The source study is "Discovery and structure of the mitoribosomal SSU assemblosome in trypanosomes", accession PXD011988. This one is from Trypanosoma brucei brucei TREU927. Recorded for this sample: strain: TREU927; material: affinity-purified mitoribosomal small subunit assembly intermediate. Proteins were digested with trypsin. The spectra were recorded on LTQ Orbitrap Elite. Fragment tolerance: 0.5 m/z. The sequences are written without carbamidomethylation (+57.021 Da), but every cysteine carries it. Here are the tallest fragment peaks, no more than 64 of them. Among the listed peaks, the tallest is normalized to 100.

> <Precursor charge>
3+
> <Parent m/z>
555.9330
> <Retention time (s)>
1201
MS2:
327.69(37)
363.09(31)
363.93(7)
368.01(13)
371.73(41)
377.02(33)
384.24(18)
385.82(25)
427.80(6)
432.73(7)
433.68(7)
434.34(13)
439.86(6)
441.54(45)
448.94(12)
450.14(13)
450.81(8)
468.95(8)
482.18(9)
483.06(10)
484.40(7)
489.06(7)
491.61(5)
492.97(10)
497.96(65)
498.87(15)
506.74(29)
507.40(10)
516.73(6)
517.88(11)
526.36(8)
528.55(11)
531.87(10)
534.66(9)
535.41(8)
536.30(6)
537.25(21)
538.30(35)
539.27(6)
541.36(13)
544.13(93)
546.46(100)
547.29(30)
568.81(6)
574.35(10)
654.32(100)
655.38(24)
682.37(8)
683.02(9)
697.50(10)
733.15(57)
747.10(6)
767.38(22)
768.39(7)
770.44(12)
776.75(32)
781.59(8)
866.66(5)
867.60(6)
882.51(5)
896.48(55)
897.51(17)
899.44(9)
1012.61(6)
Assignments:
ion	m/z
y5	654.32
y5++	327.69
y6 +L	767.38
y6++	384.24
y7 +E	896.48
y7++	448.94
y11++	682.37
y12++ +T	733.15
y13++ +S	776.75
b5	574.35
b7 +PV	770.44
b7++	385.82
b8 +E	899.44
b8++	450.14
b9 +L	1012.61
b9++	506.74
b9-H2O++ or y8++	497.96
b10-H2O++ or y9++	546.46
y5 13C	655.38
y6 13C	768.39
y7 13C	897.51
Assignment: NSTRDPVELPCSYK (prob. 0.99)
PTMs: only the fixed ones
Precursor mass error: -3.4 ppm
Explained intensity: 51%
Cleavages seen: 7 of 13
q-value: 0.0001
Order not shown by the fragments: R4-D5, P6-V7, P10-K14